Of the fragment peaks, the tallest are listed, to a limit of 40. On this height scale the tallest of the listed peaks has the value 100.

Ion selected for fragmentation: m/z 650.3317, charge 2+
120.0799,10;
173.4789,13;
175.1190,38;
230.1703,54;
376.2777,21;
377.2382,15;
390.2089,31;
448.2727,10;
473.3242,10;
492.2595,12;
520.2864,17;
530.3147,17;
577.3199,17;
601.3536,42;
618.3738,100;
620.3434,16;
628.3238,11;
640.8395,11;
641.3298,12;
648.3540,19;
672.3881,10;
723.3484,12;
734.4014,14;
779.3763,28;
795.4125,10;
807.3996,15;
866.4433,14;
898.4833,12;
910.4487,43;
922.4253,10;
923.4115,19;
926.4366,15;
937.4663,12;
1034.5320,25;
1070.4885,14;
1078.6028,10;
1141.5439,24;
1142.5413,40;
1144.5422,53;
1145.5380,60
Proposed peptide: (tmt)-FAEAFDTNR
How sure: 99%
PTMs: a TMT 6/10/11-plex tag on the N-terminus
Theoretical neutral mass: 1298.6458 Da
Mass error: +2.3 ppm
Intensity explained: 32%
Bond coverage: 7 of 8
Protein: Pherophorin domain-containing protein (CHLRE_03g1611501v5, A0A2K3DWF0)
Position in protein: 187-195
Observed mass: 1298.649 Da
Termini: one end was not made by the enzyme
Ion assignments: 120.0799 immonium F, 175.1190 y(1)+, 230.1703 whole tag, 377.2382 b(1)+, 390.2089 y(3)+, 448.2727 b(2)+, 577.3199 b(3)+, 641.3298 parent-H2O++, 648.3540 b(4)+, 723.3484 y(6)+, 795.4125 b(5)+, 910.4487 b(6)+, 923.4115 y(8)+

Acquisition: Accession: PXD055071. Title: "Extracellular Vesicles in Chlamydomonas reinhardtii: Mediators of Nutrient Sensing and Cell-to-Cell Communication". The specimen is from Chlamydomonas reinhardtii. Protease: trypsin. Tandem mass spectra were obtained on Orbitrap Fusion by means of HCD fragmentation.